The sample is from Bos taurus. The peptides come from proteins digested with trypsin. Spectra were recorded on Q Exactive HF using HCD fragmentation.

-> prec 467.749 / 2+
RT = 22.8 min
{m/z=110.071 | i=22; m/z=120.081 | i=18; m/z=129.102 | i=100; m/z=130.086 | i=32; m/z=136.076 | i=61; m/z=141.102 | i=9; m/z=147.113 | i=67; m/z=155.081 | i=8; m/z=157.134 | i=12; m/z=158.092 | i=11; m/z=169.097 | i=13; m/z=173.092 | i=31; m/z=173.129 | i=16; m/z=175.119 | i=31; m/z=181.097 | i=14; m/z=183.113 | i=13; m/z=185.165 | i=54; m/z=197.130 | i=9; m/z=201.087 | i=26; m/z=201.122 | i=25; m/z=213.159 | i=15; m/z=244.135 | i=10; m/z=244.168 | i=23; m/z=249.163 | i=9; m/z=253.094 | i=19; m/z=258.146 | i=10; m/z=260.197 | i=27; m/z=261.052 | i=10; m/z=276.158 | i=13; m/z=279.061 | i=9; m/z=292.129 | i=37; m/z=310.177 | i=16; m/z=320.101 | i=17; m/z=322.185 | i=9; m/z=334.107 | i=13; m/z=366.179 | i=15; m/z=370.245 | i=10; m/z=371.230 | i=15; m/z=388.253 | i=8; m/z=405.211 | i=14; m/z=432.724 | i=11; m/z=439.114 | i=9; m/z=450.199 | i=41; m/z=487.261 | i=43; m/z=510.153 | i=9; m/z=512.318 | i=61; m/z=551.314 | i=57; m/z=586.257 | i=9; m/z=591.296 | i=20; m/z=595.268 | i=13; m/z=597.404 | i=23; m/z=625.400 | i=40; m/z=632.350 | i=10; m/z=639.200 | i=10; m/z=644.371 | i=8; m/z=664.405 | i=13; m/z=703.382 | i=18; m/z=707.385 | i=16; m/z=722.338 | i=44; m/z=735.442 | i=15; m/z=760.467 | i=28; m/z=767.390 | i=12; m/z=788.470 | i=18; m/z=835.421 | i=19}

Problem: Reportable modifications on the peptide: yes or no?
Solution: No, nothing to report.

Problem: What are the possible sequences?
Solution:
1. VLMSDIEK [99%]

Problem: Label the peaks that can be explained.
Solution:
129.102: y1-H2O
130.086: y1-NH3
147.113: y1
185.165: a2
213.159: b2
258.146: y2-H2O
276.158: y2
334.107: MSD internal
371.230: y3-H2O
591.296: y5
722.338: y6
835.421: y7

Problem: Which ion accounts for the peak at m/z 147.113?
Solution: The peak at m/z 147.113 comes from y1, that is, the last residue (K), charge 1+.